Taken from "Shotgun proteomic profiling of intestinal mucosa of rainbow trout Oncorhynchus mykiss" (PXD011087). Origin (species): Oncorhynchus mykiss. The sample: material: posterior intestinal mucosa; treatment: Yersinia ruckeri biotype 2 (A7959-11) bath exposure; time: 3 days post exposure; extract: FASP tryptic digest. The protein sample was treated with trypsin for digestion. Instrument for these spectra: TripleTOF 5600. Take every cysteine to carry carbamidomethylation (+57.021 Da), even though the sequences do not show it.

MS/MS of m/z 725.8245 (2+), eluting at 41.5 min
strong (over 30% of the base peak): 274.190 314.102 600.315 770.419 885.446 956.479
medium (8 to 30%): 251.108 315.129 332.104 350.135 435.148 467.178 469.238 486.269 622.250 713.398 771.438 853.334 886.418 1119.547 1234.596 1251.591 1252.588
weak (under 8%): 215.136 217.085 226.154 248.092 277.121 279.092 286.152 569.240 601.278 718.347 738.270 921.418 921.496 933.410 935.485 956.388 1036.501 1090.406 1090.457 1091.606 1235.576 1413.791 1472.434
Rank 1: DTDYADGINPDVR, probability 99%
PTMs: none | Calculated monoisotopic mass: 1449.6372 Da | Mass error: -1.9 ppm | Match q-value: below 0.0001 | Residues the ladder does not order: D1-T2, P10-D11, V12-R13
Peak annotations: 885.446 y8, 770.419 y7, 956.479 y9, 274.190 y2, 314.102 b3-H2O, 600.315 y5, 1119.547 y10, 486.269 y4, 713.398 y6, 332.104 b3, 350.135 int. DYA, 469.238 y4-NH3, 217.085 b2, 738.270 b7